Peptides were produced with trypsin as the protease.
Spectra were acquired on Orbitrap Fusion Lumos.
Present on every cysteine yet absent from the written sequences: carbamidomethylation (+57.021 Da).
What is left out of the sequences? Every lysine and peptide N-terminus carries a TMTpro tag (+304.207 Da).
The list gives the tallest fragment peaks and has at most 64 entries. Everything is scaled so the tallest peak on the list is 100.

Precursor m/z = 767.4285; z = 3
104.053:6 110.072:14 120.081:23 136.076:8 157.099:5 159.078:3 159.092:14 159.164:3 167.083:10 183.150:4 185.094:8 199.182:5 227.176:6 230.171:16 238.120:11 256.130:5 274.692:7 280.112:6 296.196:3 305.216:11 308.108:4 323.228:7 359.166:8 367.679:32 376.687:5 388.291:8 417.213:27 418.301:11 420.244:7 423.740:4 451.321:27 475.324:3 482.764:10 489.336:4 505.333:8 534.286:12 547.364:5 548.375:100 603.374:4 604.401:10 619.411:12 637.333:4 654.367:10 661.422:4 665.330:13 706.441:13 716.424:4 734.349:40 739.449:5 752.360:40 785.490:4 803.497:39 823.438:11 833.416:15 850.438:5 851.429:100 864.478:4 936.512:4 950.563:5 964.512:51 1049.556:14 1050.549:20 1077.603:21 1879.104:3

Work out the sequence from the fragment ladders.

Precursor: m/z 767.4285; charge: 3+; neutral mass: 2299.264 Da.

y ions read from the C-terminal end; the starting point is water plus a proton (19.018):
y1 451.321: +432.303 = K(+304.21)
y2 548.375: +97.054 = P
y3 619.411: +71.036 = A
y4 706.441: +87.030 = S
y5 803.497: +97.056 = P
y6 950.563: +147.066 = F
Intact peptide (MH+) less the final y ion: 1349.71 = a gap, left open

b ladder, read from the N-terminal end, beginning with a proton (1.007):
b1 420.244: +419.237 = D with the terminal +304.21
b2 534.286: +114.042 = N
b3 665.330: +131.044 = M
b4 752.360: +87.030 = S
b5 851.429: +99.069 = V
b6 964.512: +113.083 = L/I
b7 1077.603: +113.091 = L/I

From b 1077.603, y 950.563 and the neutral mass: 273.11 = a mass that would fit C(+57.02) + L/I, or S + W

Combined: DNMSVLL[273.11 Da]FPSAPK. These steps give only the mass of each gap. Each L may be isoleucine.

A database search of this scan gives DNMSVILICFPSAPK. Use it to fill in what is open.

The gap of 273.11 is IC[+57.0215], calculated 273.115.
Peptide mass: 2299.257 Da (calculated).

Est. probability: 0.99
Matched peaks:
104.053 → imm(M)
120.081 → imm(F)
157.099 → internal PS-CO
159.078 → internal SA
167.083 → internal PS-H2O
185.094 → internal PS
199.182 → internal IL-CO
227.176 → internal IL
238.120 → internal PSA-H2O
256.130 → internal PSA
274.692 → y2++
280.112 → internal CF-CO
305.216 → tag ion
308.108 → internal CF
420.244 → b1+
451.321 → y1+
534.286 → b2+
548.375 → y2+
619.411 → y3+
637.333 → a3+
665.330 → b3+
706.441 → y4+
716.424 → y10-H2O++
734.349 → b4-H2O+
752.360 → b4+
785.490 → y5-H2O+
803.497 → y5+
823.438 → a5+
833.416 → b5-H2O+
851.429 → b5+
936.512 → a6+
950.563 → y6+
964.512 → b6+
1077.603 → b7+